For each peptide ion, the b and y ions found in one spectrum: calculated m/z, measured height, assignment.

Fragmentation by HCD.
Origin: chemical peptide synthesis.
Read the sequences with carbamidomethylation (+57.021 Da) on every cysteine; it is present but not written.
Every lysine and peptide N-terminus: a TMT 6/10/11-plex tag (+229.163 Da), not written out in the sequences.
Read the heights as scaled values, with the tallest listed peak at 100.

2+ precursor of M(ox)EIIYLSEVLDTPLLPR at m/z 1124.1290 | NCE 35
175.1190	7 (y1)
272.1717	15 (y2)
377.2056	7 (b1)
385.2558	2 (y3)
506.2482	12 (b2)
595.3926	17 (y5)
619.3323	15 (b3)
696.4403	100 (y6)
732.4163	11 (b4)
811.4672	5 (y7)
895.4797	10 (b5)
924.5513	6 (y8)
1008.5637	6 (b6)
1023.6197	10 (y9)
1095.5957	2 (b7)
1152.6624	7 (y10)
1224.6383	2 (b8)
1239.6943	27 (y11)
1323.7068	5 (b9)
1352.7784	17 (y12)
1515.8417	20 (y13)
1551.8177	4 (b11)
1628.9258	13 (y14)
1742.0099	4 (y15)
1871.0525	2 (y16)

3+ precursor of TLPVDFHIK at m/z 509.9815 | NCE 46
313.7130	15 (y3 2+)
331.2179	65 (b1)
376.2757	89 (y1)
444.3019	100 (b2)
489.3598	73 (y2)
541.3547	4 (b3)
626.4187	8 (y3)
640.4232	7 (b4)
755.4501	46 (b5)
773.4871	2 (y4)
888.5141	1 (y5)
902.5185	3 (b6)

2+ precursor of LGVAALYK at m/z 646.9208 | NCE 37
343.2543	76 (b1)
376.2757	79 (y1)
400.2757	74 (b2)
499.3441	88 (b3)
539.3391	92 (y2)
570.3813	76 (b4)
641.4184	100 (b5)
652.4232	57 (y3)
723.4603	64 (y4)
754.5024	75 (b6)
794.4974	96 (y5)
893.5658	19 (y6)
917.5658	28 (b7)
950.5872	89 (y7)

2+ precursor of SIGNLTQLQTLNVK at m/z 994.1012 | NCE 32
317.2022	44 (b1)
376.2757	100 (y1)
430.2863	39 (b2)
475.3441	38 (y2)
487.3078	20 (b3)
589.3871	61 (y3)
601.3507	46 (b4)
637.3875	2 (y9 2+)
702.4711	30 (y4)
714.4348	46 (b5)
803.5188	44 (y5)
815.4824	36 (b6)
836.0038	2 (y13 2+)
931.5774	44 (y6)
943.5410	49 (b7)
1044.6615	31 (y7)
1056.6251	36 (b8)
1172.7201	21 (y8)
1184.6836	26 (b9)
1273.7677	30 (y9)
1285.7313	16 (b10)
1386.8518	8 (y10)
1398.8154	11 (b11)
1500.8947	5 (y11)
1512.8583	13 (b12)
1557.9161	16 (y12)
1611.9268	11 (b13)
1671.0002	5 (y13)

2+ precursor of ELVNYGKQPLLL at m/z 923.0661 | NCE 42
245.1860	6 (y2)
359.2128	100 (b1)
455.3228	2 (y4)
472.2969	53 (b2)
571.3653	24 (b3)
631.8791	20 (b7 2+)
685.4082	21 (b4)
695.9084	23 (b8 2+)
744.4348	3 (b9 2+)
800.9768	4 (b10 2+)
848.4716	7 (b5)
905.4930	6 (b6)
997.6607	2 (y7)

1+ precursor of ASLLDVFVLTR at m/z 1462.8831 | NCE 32
175.1190	5 (y1)
301.2073	3 (b1)
388.2393	4 (b2)
389.2507	2 (y3)
488.3191	5 (y4)
501.3234	5 (b3)
614.4075	8 (b4)
635.3875	4 (y5)
729.4344	37 (b5)
734.4559	100 (y6)
828.5028	26 (b6)
849.4828	6 (y7)
975.5712	38 (b7)
1074.6396	39 (b8)
1075.6510	3 (y9)
1162.6830	4 (y10)
1187.7238	26 (b9)
1288.7714	16 (b10)

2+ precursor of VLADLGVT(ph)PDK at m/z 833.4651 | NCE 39
329.2386	42 (b1)
376.2757	100 (y1)
442.3227	23 (b2)
491.3027	5 (y2)
513.3598	11 (b3)
588.3555	46 (y3)
628.3867	54 (b4)
741.4708	17 (b5)
798.4922	19 (b6)
897.5607	10 (b7)
1038.5433	3 (y7)

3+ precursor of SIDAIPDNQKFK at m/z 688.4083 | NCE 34
317.2022	29 (b1)
376.2757	24 (y1)
430.2863	14 (b2)
440.8047	9 (y3 2+)
504.8340	10 (y4 2+)
523.3442	21 (y2)
545.3132	80 (b3)
561.8554	100 (y5 2+)
616.3503	53 (b4)
619.3689	3 (y6 2+)
667.8953	73 (y7 2+)
724.4373	7 (y8 2+)
729.4344	58 (b5)
759.9559	18 (y9 2+)
770.9404	7 (b10 2+)
817.4693	5 (y10 2+)
844.4746	3 (b11 2+)
874.0114	3 (y11 2+)
880.6021	4 (y3)
941.5141	21 (b7)
1008.6606	1 (y4)
1122.7035	2 (y5)
1237.7305	1 (y6)
1334.7832	9 (y7)

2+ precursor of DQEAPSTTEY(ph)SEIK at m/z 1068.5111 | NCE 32
345.1971	40 (b1)
376.2757	64 (y1)
473.2557	21 (b2)
489.3598	26 (y2)
602.2983	68 (b3)
618.4024	7 (y3)
673.3354	97 (b4)
705.4344	12 (y4)
732.3470	4 (y10 2+)
770.3882	4 (b5)
857.4202	9 (b6)
948.4641	9 (y5)
958.4679	8 (b7)
1059.5156	100 (b8)
1077.5067	4 (y6)
1178.5543	7 (y7)
1188.5582	8 (b9)
1279.6021	6 (y8)
1366.6340	7 (y9)
1431.5879	3 (b10)
1463.6868	39 (y10)
1534.7239	12 (y11)
1647.6625	5 (b12)
1663.7665	3 (y12)
1760.7466	4 (b13)

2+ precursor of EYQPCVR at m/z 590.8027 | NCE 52
175.1190	85 (y1)
274.1874	13 (y2)
359.2128	100 (b1)
434.2180	4 (y3)
522.2761	73 (b2)
531.2708	25 (y4)
650.3347	45 (b3)
659.3293	1 (y5)
747.3875	1 (b4)
822.3927	7 (y6)

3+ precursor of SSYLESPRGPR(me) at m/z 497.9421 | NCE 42
172.1080	8 (y3 2+)
189.1346	29 (y1)
286.1874	4 (y2)
298.6850	14 (y5 2+)
317.2022	10 (b1)
342.2010	51 (y6 2+)
343.2088	25 (y3)
404.2343	55 (b2)
406.7223	3 (y7 2+)
463.2643	6 (y8 2+)
544.7960	6 (y9 2+)
567.2976	100 (b3)
575.3087	4 (b8 2+)
588.3120	10 (y10 2+)
596.3627	4 (y5)
652.3458	7 (b10 2+)
680.3817	40 (b4)
683.3947	3 (y6)
809.4243	20 (b5)
812.4373	4 (y7)
896.4563	6 (b6)
925.5214	3 (y8)

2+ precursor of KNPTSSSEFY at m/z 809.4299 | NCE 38
182.0812	17 (y1)
329.1496	21 (y2)
493.8054	36 (b5 2+)
537.3214	48 (b6 2+)
580.8374	63 (b7 2+)
587.4281	22 (b1)
645.3587	100 (b8 2+)
701.4710	28 (b2)
718.8929	13 (b9 2+)
798.5238	1 (b3)
899.5715	4 (b4)
917.3887	1 (y8)
986.6035	2 (b5)
1073.6355	4 (b6)
1160.6676	3 (b7)
1289.7102	6 (b8)